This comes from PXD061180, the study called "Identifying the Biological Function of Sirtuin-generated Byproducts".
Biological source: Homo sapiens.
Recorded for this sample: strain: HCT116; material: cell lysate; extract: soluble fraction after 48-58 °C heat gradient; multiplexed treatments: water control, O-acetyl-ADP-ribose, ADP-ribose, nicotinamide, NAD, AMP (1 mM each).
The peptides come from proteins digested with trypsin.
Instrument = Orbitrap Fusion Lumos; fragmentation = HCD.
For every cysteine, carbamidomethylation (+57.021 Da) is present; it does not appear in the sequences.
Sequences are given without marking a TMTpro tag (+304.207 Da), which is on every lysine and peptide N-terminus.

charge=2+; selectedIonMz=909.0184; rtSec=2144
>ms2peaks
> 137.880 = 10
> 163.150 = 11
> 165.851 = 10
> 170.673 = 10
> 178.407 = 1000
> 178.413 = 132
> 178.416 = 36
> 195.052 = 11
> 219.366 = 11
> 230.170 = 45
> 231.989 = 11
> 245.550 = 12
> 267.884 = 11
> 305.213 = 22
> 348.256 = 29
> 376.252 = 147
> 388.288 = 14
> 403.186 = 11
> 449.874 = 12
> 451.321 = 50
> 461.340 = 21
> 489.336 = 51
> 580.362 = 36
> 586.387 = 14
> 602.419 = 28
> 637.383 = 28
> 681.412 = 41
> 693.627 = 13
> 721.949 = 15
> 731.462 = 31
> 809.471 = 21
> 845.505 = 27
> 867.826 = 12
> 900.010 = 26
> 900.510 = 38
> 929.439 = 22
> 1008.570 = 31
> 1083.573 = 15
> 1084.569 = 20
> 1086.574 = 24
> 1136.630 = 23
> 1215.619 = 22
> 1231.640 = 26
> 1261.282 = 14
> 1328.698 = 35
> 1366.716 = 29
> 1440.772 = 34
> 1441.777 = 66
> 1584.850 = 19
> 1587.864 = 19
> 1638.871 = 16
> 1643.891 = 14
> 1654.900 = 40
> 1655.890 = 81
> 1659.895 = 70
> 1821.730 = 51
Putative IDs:
  AILENYQTEK (confidence 0.99)
Calculated monoisotopic mass: 1816.0228 Da; Mass error: -0.3 ppm; Matched intensity: 30%; Backbone bonds with an ion: 9 of 9; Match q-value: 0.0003; Protein's organism: Homo sapiens; Neutral mass: 1816.022 Da; Specificity: one end was not made by the enzyme
Peak identities: intact tag 305.213, a1 348.256, b1 376.252, y1 451.321, a2 461.340, b2 489.336, y2 580.362, b3 602.419, y3 681.412, b4 731.462, y4 809.471, b5 845.505, precursor-H2O^2+ 900.010, precursor-NH3^2+ 900.510, b6 1008.570, y6 1086.574, b7 1136.630, y7 1215.619, y8 1328.698, b9 1366.716, y9 1441.777